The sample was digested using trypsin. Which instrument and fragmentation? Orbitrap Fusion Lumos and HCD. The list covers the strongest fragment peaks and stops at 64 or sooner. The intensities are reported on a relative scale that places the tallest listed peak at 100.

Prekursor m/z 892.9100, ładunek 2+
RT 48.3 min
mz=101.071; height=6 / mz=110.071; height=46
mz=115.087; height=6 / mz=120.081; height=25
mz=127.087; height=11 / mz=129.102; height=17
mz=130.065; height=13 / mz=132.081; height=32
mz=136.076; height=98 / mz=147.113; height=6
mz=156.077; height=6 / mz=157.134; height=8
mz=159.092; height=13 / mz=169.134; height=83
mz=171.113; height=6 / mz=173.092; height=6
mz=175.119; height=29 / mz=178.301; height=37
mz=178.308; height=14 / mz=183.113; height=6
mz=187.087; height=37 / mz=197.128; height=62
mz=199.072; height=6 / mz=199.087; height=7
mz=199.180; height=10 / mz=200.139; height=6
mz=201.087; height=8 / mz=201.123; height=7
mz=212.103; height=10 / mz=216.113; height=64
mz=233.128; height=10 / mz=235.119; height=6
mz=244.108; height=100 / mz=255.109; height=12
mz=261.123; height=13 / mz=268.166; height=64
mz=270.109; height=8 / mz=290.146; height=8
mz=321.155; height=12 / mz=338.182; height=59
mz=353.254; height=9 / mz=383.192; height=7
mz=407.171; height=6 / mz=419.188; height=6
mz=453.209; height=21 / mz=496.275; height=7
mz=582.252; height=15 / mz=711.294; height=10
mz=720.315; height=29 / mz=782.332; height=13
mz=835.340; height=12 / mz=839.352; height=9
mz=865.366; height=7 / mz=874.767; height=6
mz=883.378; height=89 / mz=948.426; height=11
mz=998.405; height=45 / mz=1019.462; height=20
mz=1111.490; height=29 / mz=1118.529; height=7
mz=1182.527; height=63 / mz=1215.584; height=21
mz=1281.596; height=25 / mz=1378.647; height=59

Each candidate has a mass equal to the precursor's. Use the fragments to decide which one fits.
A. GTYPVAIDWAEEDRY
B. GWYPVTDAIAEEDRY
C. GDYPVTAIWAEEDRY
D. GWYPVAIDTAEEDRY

D (GWYPVAIDTAEEDRY).

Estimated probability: 99%
Interpreted peaks: 136.08 = imm Y, 159.09 = imm W, 169.13 = int(PV-CO), 171.11 = int(VA), 173.09 = int(TA), 197.13 = int(PV), 201.09 = int(AE), 216.11 = a2, 233.13 = int(YP-CO), 244.11 = b2, 261.12 = int(YP), 268.17 = int(PVA), 321.16 = y2-NH3, 338.18 = y2, 407.17 = b3, 453.21 = y3, 496.28 = int(PVAID), 582.25 = y4, 711.29 = y5, 782.33 = y6, 865.37 = y7-H2O, 883.38 = y7, 998.41 = y8, 1111.49 = y9, 1182.53 = y10, 1281.60 = y11, 1378.65 = y12